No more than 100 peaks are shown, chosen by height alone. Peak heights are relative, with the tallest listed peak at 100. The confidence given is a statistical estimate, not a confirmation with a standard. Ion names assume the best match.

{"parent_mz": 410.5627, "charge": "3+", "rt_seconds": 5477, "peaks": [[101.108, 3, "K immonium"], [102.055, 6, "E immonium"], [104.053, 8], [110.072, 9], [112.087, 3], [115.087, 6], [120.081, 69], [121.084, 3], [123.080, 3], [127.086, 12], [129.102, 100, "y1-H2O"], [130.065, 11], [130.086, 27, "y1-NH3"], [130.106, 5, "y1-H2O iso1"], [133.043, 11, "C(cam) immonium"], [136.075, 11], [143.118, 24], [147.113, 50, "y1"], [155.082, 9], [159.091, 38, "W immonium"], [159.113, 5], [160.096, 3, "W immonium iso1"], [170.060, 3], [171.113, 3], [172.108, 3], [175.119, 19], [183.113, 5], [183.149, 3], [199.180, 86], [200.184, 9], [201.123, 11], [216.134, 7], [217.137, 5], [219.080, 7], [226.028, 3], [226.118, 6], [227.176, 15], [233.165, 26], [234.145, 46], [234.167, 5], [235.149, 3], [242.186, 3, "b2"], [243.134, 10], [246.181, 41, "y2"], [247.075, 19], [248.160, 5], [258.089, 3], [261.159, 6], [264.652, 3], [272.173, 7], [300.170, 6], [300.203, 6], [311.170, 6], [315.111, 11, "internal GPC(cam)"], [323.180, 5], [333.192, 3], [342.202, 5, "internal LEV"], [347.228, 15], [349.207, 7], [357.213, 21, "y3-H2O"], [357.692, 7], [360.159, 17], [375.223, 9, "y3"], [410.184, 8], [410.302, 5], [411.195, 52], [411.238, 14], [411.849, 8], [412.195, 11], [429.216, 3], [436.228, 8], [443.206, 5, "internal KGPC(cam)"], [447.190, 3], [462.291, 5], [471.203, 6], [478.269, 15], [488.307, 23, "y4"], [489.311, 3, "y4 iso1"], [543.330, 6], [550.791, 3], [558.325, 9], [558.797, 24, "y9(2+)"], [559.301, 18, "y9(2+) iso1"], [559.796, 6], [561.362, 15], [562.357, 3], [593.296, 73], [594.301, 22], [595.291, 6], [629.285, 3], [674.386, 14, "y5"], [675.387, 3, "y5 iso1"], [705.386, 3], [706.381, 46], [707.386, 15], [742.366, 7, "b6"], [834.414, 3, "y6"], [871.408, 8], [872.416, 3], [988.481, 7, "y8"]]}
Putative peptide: IKGPC(cam)WLEVK (prob. 99%)
Formula: C57H92N14O14S; Calculated mass: 1228.6638 Da; Precursor error: +2.0 ppm; Explained intensity: 32%; Bond coverage: 8 of 9; Protein's organism: Homo sapiens; Observed mass: 1228.666 Da; Stretches of unproven order: G3-P4

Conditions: The sample was sourced from Homo sapiens. Sample details: strain: primary erythroid progenitor (CFU-E) cells; material: whole cell lysate; clinical group: healthy donor; treatment: unstimulated, growth factor deprived; method: label-free LC-MS/MS, Q Exactive. Peptides were generated by digestion with trypsin. Fragmented using HCD.